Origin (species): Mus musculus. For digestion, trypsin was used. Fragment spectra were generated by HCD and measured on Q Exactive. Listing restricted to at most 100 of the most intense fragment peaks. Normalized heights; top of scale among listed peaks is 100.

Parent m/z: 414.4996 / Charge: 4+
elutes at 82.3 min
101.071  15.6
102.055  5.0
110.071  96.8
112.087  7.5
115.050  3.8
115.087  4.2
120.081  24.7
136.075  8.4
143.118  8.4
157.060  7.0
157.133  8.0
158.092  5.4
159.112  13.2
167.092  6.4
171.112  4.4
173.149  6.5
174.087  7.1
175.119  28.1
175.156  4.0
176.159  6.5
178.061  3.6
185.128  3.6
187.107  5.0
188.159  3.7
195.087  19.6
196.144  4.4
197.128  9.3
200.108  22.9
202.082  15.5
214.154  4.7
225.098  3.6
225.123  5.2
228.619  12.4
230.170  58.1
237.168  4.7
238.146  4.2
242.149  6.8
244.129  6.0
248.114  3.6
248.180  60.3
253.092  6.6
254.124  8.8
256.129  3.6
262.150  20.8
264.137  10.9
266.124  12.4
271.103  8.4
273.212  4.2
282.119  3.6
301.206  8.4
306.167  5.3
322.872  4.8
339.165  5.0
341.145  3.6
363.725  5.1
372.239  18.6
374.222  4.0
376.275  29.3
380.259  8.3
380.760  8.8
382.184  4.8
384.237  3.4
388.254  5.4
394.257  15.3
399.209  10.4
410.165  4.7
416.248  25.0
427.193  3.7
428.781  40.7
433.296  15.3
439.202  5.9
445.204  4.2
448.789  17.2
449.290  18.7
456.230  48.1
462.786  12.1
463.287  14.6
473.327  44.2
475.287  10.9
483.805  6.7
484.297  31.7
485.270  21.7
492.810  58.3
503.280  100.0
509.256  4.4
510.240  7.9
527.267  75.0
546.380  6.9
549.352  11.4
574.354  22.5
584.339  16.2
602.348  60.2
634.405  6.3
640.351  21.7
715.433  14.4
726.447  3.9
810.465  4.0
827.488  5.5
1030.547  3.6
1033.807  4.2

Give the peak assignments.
[(376.275, "y1+"), (473.327, "y2+"), (237.168, "y2++"), (372.239, "y4++"), (428.781, "y5++"), (492.810, "y6++"), (549.352, "y7++"), (634.405, "y9++"), (202.082, "b2+"), (445.204, "b5+"), (726.447, "y4-NH3+"), (363.725, "y4-NH3++"), (484.297, "y6-NH3++"), (271.103, "b3-H2O+"), (427.193, "b5-H2O+"), (174.087, "a2+"), (244.129, "int SVG"), (384.237, "int LNR"), (101.071, "Imm-Q"), (112.087, "Imm-R-NH3"), (230.170, "whole tag")]

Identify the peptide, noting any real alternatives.
NSSVGLIQLNRPK[TMT6plex] (confidence 0.99)